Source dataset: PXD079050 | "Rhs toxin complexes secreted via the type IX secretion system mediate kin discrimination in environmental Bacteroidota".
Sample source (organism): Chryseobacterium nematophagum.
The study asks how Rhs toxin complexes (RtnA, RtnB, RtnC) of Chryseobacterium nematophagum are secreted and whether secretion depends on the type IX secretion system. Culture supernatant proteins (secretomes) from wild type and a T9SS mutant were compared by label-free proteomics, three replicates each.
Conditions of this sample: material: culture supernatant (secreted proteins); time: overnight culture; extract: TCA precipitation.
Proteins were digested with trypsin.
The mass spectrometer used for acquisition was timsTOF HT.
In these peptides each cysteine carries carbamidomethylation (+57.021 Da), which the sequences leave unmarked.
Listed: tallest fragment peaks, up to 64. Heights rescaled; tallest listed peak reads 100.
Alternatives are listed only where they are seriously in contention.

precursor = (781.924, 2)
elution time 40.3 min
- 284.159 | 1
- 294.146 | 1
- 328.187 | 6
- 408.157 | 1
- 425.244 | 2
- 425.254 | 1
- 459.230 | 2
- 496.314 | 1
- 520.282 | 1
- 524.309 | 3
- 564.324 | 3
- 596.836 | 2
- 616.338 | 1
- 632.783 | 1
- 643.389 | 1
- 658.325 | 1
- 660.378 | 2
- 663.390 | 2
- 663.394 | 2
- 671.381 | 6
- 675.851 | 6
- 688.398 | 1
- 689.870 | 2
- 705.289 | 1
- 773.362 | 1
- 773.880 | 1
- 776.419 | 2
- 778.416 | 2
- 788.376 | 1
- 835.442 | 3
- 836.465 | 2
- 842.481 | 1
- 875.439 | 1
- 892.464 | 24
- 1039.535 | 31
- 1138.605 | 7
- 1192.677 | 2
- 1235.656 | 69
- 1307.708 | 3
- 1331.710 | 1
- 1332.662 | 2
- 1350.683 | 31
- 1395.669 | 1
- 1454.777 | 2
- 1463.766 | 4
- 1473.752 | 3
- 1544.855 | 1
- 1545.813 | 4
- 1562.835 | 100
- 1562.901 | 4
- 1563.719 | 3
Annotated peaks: {"564.324": "y4", "663.394": "y5 +V", "778.416": "y6 +D", "835.442": "y7 +G", "892.464": "y8 +G", "1039.535": "y9 +F", "1138.605": "y10 +V", "1235.656": "y11 +P", "1350.683": "y12 +D", "675.851": "y12(2+)", "1463.766": "y13 +L", "328.187": "b3 +VLD", "425.244": "b4 +P", "524.309": "b5 +V", "671.381": "b6 +F", "875.439": "y8-NH3", "1332.662": "y12-H2O", "496.314": "a5", "1562.835": "precursor"}
Sequence: VLDPVFGGDVNFKR
How sure: 99%
Alternative assignments: none
Calculated mass: 1561.8253 Da; Explained intensity: 85%; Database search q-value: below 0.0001; Protein's organism: Chryseobacterium nematophagum; Residues whose order the peaks leave open: N11-R14